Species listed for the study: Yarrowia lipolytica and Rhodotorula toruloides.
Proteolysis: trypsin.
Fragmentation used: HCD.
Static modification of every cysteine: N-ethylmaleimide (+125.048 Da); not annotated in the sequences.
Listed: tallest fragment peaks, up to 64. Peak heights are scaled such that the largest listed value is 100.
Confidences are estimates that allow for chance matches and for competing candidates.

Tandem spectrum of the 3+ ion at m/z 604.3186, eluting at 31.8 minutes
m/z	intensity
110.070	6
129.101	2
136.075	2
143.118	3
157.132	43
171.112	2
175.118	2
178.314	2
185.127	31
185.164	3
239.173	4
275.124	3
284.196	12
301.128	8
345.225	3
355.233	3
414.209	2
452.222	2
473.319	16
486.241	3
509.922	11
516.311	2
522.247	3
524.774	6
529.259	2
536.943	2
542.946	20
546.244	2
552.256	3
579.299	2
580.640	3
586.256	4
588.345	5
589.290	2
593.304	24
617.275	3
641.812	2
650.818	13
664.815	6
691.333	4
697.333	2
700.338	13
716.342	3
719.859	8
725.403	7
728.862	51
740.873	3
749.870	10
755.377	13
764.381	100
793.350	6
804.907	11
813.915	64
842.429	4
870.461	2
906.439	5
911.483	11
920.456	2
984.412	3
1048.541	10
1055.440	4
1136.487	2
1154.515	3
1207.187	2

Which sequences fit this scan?
ALVAGVDHHWHDGIRK - 99%

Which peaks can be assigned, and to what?
473.319,y4
588.345,y5 +D
725.403,y6 +H
911.483,y7 +W
1048.541,y8 +H
524.774,y8++
593.304,y9++ +H
650.818,y10++ +D
728.862,y12++ +GV
764.381,y13++ +A
509.922,y13+++
813.915,y14++ +V
542.946,y14+++
870.461,y15++ +L
580.640,y15+++
185.127,b2 +AL
284.196,b3 +V
355.233,b4 +A
129.101,y1-H2O
641.812,y10-H2O++
719.859,y12-H2O++
755.377,y13-H2O++
804.907,y14-H2O++
157.132,a2
143.118,internal-VA-CO
171.112,internal-VA
275.124,internal-HH
110.070,imm(H)